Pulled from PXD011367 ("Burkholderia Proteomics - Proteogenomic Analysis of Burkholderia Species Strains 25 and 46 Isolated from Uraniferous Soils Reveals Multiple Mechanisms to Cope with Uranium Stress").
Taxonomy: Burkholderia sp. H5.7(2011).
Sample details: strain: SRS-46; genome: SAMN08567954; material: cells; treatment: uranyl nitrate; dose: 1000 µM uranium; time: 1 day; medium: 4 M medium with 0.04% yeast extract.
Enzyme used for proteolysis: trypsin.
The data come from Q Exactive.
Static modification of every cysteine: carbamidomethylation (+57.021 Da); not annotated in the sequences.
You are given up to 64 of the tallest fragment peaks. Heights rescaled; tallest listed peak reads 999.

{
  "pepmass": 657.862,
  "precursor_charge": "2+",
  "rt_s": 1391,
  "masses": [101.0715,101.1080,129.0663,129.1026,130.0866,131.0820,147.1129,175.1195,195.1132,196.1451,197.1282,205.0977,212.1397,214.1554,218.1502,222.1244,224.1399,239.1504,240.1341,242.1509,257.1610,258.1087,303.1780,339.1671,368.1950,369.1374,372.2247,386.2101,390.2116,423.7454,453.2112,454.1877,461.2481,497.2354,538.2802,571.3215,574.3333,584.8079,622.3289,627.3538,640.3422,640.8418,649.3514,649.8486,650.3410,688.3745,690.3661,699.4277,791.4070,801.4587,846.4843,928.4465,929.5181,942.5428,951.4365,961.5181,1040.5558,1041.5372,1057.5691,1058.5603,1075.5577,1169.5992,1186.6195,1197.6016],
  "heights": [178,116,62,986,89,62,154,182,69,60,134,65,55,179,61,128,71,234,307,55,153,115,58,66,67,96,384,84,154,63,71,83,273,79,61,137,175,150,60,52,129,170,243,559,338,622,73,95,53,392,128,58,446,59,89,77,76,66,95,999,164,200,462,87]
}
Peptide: KQEQINLASGAR (99%)
Molecular formula: C54H95N19O19
Explained intensity: 51%
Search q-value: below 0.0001
Precursor neutral mass: 1313.709 Da
Peaks accounted for: Q immonium = 101.0715, a1 = 101.1080, int(GA) = 129.0663, y1 = 175.1195, b2-18 = 239.1504, b2-17 = 240.1341, b2 = 257.1610, int(QE) = 258.1087, y3 = 303.1780, b3-18 = 368.1950, y4 = 390.2116, y5 = 461.2481, b4-17 = 497.2354, y6 = 574.3333, y11-18^2 = 584.8079, p-17^2 = 649.3514, y7 = 688.3745, y8 = 801.4587, y9 = 929.5181, y10-18 = 1040.5558, y10-17 = 1041.5372, y10 = 1058.5603, y11-17 = 1169.5992, y11 = 1186.6195
Probable co-eluting peptide: QLNDFKAQPGAK (2+), giving y1 = 147.1129, y2 = 218.1502, b2 = 242.1509, y4 = 372.2247, y6 = 571.3215, y8 = 846.4843, y9 = 961.5181, y10 = 1075.5577